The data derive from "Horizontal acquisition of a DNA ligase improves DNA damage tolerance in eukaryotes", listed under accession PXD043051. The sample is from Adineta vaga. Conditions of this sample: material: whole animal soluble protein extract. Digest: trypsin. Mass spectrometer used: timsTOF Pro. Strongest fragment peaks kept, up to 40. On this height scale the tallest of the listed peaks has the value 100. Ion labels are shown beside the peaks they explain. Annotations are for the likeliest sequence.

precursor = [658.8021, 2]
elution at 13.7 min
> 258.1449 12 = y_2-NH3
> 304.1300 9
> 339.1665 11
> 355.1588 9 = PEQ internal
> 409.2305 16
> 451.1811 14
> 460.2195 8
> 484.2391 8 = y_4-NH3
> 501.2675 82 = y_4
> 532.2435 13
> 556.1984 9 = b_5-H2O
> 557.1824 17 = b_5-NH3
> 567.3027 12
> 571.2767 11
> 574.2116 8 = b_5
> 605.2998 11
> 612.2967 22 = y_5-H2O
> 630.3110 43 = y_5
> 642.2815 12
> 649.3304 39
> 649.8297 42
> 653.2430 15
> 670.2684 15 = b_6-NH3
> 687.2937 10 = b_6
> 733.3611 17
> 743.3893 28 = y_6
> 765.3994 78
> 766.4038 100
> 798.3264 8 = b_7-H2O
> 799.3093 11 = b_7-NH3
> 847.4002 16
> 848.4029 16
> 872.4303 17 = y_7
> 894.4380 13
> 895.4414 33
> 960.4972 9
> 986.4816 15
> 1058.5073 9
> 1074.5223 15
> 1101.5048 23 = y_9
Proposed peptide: QSNDELEPEQK, 98%
Modifications: none | Molecular formula: C53H85N15O24 | Calculated mass: 1315.5892 Da | Matched intensity: 38% | Bonds covered: 5 of 10 | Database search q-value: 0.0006 | Protein: RRM domain-containing protein (BJG266_LOCUS29604, A0A815A560) | Location: 9-19